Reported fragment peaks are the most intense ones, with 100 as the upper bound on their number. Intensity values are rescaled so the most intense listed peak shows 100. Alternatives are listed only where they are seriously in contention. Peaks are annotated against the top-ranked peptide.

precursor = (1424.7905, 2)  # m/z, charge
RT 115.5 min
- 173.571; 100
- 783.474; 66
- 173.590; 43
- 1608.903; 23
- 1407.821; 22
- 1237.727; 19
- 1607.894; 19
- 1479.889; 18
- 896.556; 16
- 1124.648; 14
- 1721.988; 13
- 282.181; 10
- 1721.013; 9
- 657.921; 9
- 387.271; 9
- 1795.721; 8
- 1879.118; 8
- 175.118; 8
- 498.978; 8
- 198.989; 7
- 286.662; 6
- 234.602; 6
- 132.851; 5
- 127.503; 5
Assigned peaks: y1 175.12, b3-18 282.18, y3 387.27, y7 783.47, y8 896.56, y10 1124.65, y11 1237.73, y13 1407.82, y15 1607.89, y15 13C 1608.90, y16 1721.01
Candidate: VLSLQDNSLSAIEAGLLNNLPALDVLR
Match confidence: 90%
Cleavages seen: 9 of 26 | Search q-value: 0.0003 | Protein: Leucine-rich repeat-containing protein 26 (Lrrc26, Q91W20) | Position in protein: 171-197 | Taxon: Mus musculus | Observed mass: 2847.566 Da

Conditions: organism=Mus musculus. Enzyme used for proteolysis: trypsin. Tandem mass spectra were obtained on Orbitrap Fusion ETD by means of HCD fragmentation.